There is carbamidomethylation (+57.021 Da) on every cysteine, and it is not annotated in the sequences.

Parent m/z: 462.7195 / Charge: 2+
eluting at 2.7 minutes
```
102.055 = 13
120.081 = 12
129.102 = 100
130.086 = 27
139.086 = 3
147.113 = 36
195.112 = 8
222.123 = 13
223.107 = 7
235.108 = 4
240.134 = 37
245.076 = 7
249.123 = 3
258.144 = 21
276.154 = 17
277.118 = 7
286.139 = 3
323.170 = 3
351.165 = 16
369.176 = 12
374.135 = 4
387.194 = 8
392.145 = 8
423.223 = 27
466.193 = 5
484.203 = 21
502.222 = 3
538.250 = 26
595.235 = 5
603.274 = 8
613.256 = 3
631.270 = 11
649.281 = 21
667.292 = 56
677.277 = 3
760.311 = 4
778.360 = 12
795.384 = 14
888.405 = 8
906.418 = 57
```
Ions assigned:
* 102.055 = a1
* 120.081 = immonium F
* 129.102 = y1-H2O
* 130.086 = y1-NH3
* 147.113 = y1
* 240.134 = b2-H2O
* 245.076 = int ED
* 249.123 = int FE-CO
* 258.144 = b2
* 276.154 = y2
* 277.118 = int FE
* 369.176 = b3-H2O
* 374.135 = int EDF-H2O
* 392.145 = int EDF
* 423.223 = y3
* 484.203 = b4-H2O
* 538.250 = y4
* 631.270 = b5-H2O
* 649.281 = b5
* 667.292 = y5
* 760.311 = b6-H2O
* 778.360 = y6-NH3
* 795.384 = y6
Proposed peptide: EKEDFEK [firm]
Modifications: none
Monoisotopic mass: 923.4236 Da
Mass error: +0.9 ppm
Cleavages seen: 6 of 6
Precursor neutral mass: 923.424 Da

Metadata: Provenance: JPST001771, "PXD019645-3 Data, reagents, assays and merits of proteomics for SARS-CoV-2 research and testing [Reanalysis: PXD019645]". The sample: material: cells. Digestion was done with trypsin. The spectra were recorded on Orbitrap Fusion Lumos.